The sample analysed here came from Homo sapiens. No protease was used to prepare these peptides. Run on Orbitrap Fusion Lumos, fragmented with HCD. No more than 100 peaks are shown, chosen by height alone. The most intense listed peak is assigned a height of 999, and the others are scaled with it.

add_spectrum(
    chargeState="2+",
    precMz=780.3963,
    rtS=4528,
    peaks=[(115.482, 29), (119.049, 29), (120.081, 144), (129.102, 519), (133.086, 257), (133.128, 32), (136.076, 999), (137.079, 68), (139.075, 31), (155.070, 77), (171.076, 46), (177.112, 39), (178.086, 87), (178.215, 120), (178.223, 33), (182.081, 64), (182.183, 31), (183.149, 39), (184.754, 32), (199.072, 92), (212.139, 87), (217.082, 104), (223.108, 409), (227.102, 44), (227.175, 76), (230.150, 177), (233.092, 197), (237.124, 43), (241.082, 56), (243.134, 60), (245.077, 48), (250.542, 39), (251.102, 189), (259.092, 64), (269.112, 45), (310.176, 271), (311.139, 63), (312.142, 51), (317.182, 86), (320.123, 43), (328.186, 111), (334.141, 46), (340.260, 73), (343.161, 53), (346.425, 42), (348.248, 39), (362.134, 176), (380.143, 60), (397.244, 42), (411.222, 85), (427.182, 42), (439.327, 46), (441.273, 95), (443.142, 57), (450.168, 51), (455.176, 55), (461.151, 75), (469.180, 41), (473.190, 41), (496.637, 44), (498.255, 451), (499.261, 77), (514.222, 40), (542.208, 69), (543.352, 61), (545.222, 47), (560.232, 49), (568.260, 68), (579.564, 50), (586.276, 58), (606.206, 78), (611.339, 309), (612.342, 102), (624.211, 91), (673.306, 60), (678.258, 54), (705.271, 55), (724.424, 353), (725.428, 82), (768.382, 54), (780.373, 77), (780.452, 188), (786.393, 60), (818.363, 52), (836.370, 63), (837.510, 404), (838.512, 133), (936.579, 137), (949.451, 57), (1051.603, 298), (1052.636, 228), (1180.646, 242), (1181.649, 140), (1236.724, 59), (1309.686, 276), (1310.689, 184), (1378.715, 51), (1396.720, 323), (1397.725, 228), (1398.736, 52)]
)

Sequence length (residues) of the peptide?
A total of 13 residues.

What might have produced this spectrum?
YSEEDVLLLSTKY
Probability: 99%

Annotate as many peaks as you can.
136.08 imm(Y), 498.26 y4, 223.11 a2, 837.51 y7, 724.42 y6, 1396.72 y12, 611.34 y5, 1051.60 y9, 1309.69 y11, 310.18 y2, 1180.65 y10, 1397.73 y12 iso1, 233.09 b2-H2O, 251.10 b2, 1310.69 y11 iso1, 230.15 TK internal, 362.13 b3-H2O, 1181.65 y10 iso1, 936.58 y8, 838.51 y7 iso1, 328.19 DVL internal, 217.08 SE internal, 612.34 y5 iso1, 441.27 DVLL internal, 199.07 SE-H2O internal, 624.21 b5, 212.14 TK-H2O internal, 317.18 STK internal, 411.22 y3, 725.43 y6 iso1, 606.21 b5-H2O, 499.26 y4 iso1, 227.18 LL internal, 461.15 SEED internal, 340.26 LLL internal, 137.08 imm(Y) iso1, 182.08 y1, 259.09 EE internal, 836.37 b7, 380.14 b3, 949.45 b8, 241.08 EE-H2O internal, 705.27 b6-H2O, 1398.74 y12 iso2, 818.36 b7-H2O, 1378.72 b12, 245.08 ED internal, 439.33 VLLL internal, 473.19 EEDV internal